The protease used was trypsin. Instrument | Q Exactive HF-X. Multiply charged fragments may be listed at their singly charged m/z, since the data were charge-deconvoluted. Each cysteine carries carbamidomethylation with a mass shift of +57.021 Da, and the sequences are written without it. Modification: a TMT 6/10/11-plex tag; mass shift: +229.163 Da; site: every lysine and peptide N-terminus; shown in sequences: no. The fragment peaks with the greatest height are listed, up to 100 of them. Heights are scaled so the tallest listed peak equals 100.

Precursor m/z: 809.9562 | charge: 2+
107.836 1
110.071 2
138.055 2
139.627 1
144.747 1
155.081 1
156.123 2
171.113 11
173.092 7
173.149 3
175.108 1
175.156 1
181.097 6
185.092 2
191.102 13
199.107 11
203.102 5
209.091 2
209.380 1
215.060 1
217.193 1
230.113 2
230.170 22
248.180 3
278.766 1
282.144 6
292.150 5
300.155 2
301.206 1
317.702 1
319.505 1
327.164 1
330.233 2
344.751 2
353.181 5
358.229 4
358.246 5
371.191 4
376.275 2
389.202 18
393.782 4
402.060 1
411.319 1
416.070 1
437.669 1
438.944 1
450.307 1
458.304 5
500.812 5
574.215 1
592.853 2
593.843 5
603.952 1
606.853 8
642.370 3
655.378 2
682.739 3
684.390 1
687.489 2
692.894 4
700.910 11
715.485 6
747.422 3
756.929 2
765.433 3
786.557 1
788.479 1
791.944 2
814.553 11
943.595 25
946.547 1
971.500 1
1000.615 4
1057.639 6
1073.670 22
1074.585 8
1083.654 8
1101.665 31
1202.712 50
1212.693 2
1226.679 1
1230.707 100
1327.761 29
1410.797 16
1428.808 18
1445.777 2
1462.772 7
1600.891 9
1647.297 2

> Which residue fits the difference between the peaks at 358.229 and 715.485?
Peak-to-peak difference 357.256; matches lysine (K) with a TMT 6/10/11-plex tag, residue mass 357.258.

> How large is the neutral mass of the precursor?
Using (m/z − 1.00728) × 2, the mass is 1617.898 Da.

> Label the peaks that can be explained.
  191.102 y2+ +TA
  292.150 y3+ +T
  389.202 y4+ +P
  358.229 b1+ +Q
  715.485 b2+ +K
  814.553 b3+ +V
  943.595 b4+ +E
  1000.615 b5+ +G
  500.812 b5++
  1101.665 b6+ +T
  1230.707 b7+ +E
  1327.761 b8+ +P
  1428.808 b9+ +T
  765.433 b10++ +T
  173.092 y2-H2O+
  371.191 y4-H2O+
  1083.654 b6-H2O+
  1212.693 b7-H2O+
  606.853 b7-H2O++
  655.378 b8-H2O++
  1410.797 b9-H2O+
  330.233 a1+
  687.489 a2+
  786.557 a3+
  1073.670 a6+
  1202.712 a7+
  171.113 int. PT-CO
  175.108 int. TT-CO
  181.097 int. PT-H2O
  185.092 int. TT-H2O
  199.107 int. PT
  203.102 int. TT
  282.144 int. PTT-H2O
  300.155 int. PTT
  230.170 whole tag

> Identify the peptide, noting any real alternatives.
QKVEGTEPTTA, near certain

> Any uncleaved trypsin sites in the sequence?
Yes, 1; the enzyme did not cut after K2.